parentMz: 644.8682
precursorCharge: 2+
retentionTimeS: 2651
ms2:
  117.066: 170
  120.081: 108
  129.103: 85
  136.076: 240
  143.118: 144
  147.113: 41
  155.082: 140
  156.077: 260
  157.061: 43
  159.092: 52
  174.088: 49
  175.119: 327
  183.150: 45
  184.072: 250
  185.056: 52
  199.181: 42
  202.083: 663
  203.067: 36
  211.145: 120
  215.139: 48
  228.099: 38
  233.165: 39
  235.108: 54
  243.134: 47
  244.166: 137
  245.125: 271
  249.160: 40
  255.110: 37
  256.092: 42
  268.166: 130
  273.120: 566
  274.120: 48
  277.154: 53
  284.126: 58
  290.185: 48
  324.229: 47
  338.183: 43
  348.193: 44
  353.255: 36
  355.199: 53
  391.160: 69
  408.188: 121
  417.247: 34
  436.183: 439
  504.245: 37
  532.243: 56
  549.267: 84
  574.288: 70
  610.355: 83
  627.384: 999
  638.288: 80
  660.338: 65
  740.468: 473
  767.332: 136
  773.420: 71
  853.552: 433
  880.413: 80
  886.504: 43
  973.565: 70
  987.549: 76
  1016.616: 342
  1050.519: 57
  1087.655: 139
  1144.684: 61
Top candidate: [Carbamidomethyl]-SGAYLIPLLER
Conf.: good
Explained intensity: 71%
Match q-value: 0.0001
Taxon: Sus scrofa
Precursor neutral mass: 1287.722 Da
Stretches of unproven order: P7-L8, L9-E10
Fragment ions: 117.066 [a1] | 136.076 [immonium Y] | 174.088 [a2] | 175.119 [y1] | 183.150 [IP-CO internal] | 184.072 [b2-H2O] | 202.083 [b2] | 211.145 [IP internal] | 215.139 [LE-CO internal] | 235.108 [AY internal] | 243.134 [LE internal] | 245.125 [a3] | 249.160 [YL-CO internal] | 255.110 [b3-H2O] | 273.120 [b3] | 277.154 [YL internal] | 324.229 [LIP internal] | 348.193 [AYL internal] | 408.188 [a4] | 417.247 [y3] | 436.183 [b4] | 549.267 [b5] | 610.355 [y5-NH3] | 627.384 [y5] | 740.468 [y6] | 853.552 [y7] | 1016.616 [y8] | 1087.655 [y9] | 1144.684 [y10]

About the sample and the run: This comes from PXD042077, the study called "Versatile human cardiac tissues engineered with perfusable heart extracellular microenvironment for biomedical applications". Species sampled: Sus scrofa domesticus. The protease used was trypsin. The spectra come from Q Exactive HF, and fragmentation was by HCD.